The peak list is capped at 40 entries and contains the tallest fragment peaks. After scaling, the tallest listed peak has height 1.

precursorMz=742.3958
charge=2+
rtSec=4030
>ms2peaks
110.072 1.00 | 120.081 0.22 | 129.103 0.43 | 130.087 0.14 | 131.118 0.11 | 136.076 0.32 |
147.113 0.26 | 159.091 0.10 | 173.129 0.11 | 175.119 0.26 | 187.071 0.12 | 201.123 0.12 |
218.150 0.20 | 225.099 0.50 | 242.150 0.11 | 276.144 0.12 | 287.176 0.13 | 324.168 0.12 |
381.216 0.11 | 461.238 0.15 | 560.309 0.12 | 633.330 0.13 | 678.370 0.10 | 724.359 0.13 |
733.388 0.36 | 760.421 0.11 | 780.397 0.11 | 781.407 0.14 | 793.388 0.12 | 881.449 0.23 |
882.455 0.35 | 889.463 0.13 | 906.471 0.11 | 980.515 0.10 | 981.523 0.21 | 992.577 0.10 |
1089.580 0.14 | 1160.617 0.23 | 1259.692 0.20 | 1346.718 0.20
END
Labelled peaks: imm(H) 110.072, y(1)-H2O 129.103, y(1)-NH3 130.087, y(1) 147.113, y(2)-NH3 201.123, y(2) 218.150, b(2) 225.099, b(3) 324.168, y(4) 461.238, y(5) 560.309, b(7) 724.359, prec-H2O++ 733.388, y(7) 760.421, b(8)-H2O 793.388, y(8) 889.463, b(9)-H2O 906.471, y(10) 1089.580, y(11) 1160.617, y(12) 1259.692, y(13) 1346.718
Proposed sequence: HSVASLESIVNEAK
ID confidence: 0.99
Chemical formula: C63H106N18O23; Calculated monoisotopic mass: 1482.7678 Da; Explained intensity: 60%; Cleavages seen: 10 of 13; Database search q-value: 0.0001; From protein: Lysine-specific demethylase 5A (KDM5A, P29375); Residues: 969-982; Organism: Homo sapiens

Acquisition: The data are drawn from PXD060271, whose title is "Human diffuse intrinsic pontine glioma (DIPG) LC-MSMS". The sample comes from Homo sapiens. The sample: material: cells; extract: anti-Flag immunoprecipitation. Protein digestion was performed with trypsin. Instrument: Q Exactive HF, HCD.